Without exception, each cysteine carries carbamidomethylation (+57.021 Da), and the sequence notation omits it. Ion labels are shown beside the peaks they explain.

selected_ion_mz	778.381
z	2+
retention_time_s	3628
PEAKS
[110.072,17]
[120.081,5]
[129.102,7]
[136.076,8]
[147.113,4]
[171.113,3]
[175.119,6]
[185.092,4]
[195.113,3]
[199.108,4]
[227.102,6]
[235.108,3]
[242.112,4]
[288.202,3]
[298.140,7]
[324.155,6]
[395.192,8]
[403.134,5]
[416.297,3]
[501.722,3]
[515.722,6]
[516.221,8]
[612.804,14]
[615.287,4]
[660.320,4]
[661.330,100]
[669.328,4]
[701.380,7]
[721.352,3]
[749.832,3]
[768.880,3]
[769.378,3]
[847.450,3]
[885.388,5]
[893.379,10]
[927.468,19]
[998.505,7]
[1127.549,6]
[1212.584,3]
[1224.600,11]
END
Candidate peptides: no reliable match

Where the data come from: The biological material was derived from Mus musculus. Digestion was done with trypsin. The method of fragmentation was HCD.